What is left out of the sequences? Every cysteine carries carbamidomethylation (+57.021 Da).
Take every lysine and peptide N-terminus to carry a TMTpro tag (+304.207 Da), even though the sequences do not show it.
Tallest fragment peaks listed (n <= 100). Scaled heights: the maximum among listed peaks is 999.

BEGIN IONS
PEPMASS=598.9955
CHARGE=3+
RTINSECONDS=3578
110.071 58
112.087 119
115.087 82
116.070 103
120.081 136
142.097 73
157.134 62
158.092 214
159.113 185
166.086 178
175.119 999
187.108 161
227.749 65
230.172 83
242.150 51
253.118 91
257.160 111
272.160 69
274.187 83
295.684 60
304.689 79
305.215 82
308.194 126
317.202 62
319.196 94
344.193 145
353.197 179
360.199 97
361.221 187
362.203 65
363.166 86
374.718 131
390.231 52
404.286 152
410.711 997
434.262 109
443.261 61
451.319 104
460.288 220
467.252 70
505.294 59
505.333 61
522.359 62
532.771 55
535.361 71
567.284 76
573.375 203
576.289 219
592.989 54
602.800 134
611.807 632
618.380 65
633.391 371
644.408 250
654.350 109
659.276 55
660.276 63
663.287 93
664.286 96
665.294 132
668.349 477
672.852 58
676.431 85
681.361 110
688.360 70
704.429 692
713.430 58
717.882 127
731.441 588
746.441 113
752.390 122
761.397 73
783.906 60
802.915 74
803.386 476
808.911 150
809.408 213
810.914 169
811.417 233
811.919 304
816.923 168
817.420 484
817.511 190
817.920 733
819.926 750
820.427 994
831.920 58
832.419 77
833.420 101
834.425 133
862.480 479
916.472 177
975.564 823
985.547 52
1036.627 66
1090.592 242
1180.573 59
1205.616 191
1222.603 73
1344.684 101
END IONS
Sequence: ERDDLMSALVSVR [99%]
Mods: only the fixed ones
Calculated monoisotopic mass: 1793.9630 Da
Mass error: +0.9 ppm
Explained intensity: 52%
Cleavages seen: 12 of 12
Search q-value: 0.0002
Neutral mass: 1793.965 Da
Order taken from the database: none
Explained peaks: 112.087: immonium R-17, 158.092: y1-17, 159.113: internal VS-28, 175.119: y1, 187.108: internal VS, 257.160: y2-17, 272.160: internal SAL, 274.187: y2, 295.684: b2(2+), 305.215: whole tag, 344.193: y3-17, 353.197: b3(2+), 361.221: y3, 410.711: b4(2+), 434.262: b1, 443.261: y4-17, 460.288: y4, 467.252: b5(2+), 532.771: b6(2+), 567.284: b7-18(2+), 573.375: y5, 576.289: b7(2+), 592.989: precursor-18(3+), 602.800: b8-18(2+), 611.807: b8(2+), 644.408: y6, 668.349: b9(2+), 672.852: y12-17(2+), 681.361: y12(2+), 688.360: b3-17, 713.430: y7-18, 717.882: b10(2+), 731.441: y7, 752.390: b11-18(2+), 761.397: b11(2+), 803.386: b4-17, 862.480: y8, 916.472: b5-17, 975.564: y9, 1090.592: y10, 1205.616: y11, 1222.603: b8, 1344.684: y12-17

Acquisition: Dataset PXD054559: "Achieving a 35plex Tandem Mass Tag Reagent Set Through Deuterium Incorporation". The sample derives from Homo sapiens. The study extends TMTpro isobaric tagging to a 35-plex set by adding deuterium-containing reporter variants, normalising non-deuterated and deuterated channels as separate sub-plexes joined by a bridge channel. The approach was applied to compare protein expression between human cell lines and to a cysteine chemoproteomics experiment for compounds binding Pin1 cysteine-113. Sample conditions: material: cells. Proteins were subjected to digestion with trypsin. Dissociation method: HCD.